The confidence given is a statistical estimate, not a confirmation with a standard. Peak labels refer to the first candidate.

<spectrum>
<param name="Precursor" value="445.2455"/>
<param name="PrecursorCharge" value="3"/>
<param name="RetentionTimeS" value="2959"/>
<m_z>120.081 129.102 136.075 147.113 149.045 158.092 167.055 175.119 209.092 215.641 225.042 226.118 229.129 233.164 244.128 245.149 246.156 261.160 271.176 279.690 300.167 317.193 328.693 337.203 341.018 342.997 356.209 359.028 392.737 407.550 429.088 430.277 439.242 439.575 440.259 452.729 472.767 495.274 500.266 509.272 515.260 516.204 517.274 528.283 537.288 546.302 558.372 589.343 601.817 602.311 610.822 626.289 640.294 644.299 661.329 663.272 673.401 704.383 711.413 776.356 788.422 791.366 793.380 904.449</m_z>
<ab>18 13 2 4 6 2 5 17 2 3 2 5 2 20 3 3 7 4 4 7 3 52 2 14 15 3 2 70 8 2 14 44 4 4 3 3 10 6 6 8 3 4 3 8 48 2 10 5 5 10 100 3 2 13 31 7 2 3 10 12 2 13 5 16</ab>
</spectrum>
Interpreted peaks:
- 175.119: y1
- 246.156: y2
- 317.193: y3
- 430.277: y4
- 215.641: y4^2
- 558.372: y5
- 279.690: y5^2
- 673.401: y6
- 337.203: y6^2
- 788.422: y7
- 472.767: y8^2
- 537.288: y9^2
- 610.822: y10^2
- 407.550: y10^3
- 261.160: b2
- 546.302: b4
- 661.329: b5
- 776.356: b6
- 904.449: b7
- 452.729: b7^2
- 509.272: b8^2
- 158.092: y1-NH3
- 229.129: y2-NH3
- 300.167: y3-NH3
- 271.176: y5-NH3^2
- 328.693: y6-NH3^2
- 601.817: y10-H2O^2
- 602.311: y10-NH3^2
- 644.299: b5-NH3
- 500.266: b8-H2O^2
- 233.164: a2
- 439.242: parent-H2O^3
- 244.128: internal-DK
- 515.260: internal-RDDK
- 516.204: internal-ERDD
- 120.081: imm F
- 439.575: parent-H2O^3 iso1
Best match: LFERDDKIAAR
Estimated probability: 99%
Could also be: nothing close
Modified residues: none; Calculated mass: 1332.7150 Da; Mass error: -0.2 ppm; Bond coverage: 10 of 10; Protein: Ferrous iron transport protein B (feoB, A0A3E2VMJ9); Species: Enterocloster citroniae; Observed mass: 1332.715 Da

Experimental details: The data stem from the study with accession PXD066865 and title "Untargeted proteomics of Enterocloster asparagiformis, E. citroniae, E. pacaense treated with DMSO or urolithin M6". Sample details: material: cell lysate; treatment: vehicle (DMSO); time: 4 h. The digest was prepared with trypsin. The data come from Orbitrap Fusion.